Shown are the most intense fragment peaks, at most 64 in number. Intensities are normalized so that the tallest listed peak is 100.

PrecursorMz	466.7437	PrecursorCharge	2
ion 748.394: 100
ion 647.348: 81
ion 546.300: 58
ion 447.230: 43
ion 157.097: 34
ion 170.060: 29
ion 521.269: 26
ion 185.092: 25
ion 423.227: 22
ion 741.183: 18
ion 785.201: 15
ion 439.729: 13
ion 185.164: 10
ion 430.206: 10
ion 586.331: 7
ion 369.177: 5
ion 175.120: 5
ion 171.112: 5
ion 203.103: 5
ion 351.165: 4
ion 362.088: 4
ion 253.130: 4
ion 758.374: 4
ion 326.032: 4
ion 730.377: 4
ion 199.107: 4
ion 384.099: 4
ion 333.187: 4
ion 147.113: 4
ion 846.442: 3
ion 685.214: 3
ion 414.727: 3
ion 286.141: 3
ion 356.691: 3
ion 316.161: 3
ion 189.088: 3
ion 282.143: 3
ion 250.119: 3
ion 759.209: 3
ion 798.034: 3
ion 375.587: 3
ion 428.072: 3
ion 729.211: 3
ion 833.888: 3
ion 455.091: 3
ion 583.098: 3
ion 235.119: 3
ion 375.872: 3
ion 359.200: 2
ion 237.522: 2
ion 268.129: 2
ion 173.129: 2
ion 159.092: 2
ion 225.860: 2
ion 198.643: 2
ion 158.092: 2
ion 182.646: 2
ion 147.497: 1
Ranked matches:
* SPTTVNTGR, 0.99
PTMs: none; Molecular formula: C37H65N13O15; Theoretical neutral mass: 931.4723 Da; Mass error: +0.6 ppm; Bonds covered: 7 of 8; From protein: Protein transport protein Sec61 subunit alpha isoform 1 (SEC61A1, P61619); Protein positions: 197-205; Species: Homo sapiens; Neutral mass: 931.473 Da; Residues whose order the peaks leave open: T7-G8
Annotated peaks:
748.394  y7
647.348  y6
546.300  y5
447.230  y4
157.097  a2
185.092  b2
423.227  y8^2
430.206  y4-NH3
369.177  b4-H2O
175.120  y1
171.112  int(PT-CO)
203.103  int(TT)
758.374  b8
730.377  y7-H2O
199.107  int(PT)
333.187  y3
286.141  b3
316.161  y3-NH3
268.129  b3-H2O
158.092  y1-NH3

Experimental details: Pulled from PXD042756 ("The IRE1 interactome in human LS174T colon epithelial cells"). The specimen is from Homo sapiens. Sample details: strain: LS174T; material: colon epithelial cell line. Digestion was done with trypsin. MS/MS acquired on Q Exactive. Fragments with a clear isotope pattern were recalculated as singly charged ions.